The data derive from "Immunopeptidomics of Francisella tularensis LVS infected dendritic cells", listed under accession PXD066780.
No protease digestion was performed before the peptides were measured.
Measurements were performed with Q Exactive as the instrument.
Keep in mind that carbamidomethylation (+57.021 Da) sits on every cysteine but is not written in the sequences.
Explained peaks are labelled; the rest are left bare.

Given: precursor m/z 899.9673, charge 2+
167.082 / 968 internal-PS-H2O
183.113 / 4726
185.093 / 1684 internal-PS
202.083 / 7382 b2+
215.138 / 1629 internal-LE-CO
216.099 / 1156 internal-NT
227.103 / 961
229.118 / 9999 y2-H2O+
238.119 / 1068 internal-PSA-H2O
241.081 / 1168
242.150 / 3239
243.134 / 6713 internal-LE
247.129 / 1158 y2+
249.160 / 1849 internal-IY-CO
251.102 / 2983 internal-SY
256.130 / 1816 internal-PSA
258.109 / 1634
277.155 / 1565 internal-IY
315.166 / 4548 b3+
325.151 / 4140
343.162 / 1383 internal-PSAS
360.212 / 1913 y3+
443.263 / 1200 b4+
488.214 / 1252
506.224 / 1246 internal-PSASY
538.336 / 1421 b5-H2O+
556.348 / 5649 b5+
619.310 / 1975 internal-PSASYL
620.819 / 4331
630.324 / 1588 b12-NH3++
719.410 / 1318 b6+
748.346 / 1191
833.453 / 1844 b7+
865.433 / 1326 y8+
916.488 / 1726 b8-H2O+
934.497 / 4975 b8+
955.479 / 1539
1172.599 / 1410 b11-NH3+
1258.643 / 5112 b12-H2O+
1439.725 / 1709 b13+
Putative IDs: {"SNIKIYNTPSASYLEV": 0.99}
Modified residues: none
Formula: C81H127N19O27
Monoisotopic mass: 1797.9149 Da
Precursor error: +2.9 ppm
Share of listed intensity explained: 77%
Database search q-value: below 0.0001
From protein: Neural cell adhesion molecule 1 (Ncam1, P13595)
Measured neutral mass: 1797.920 Da
Residues the ladder does not order: S1-N2, P9-Y13, E15-V16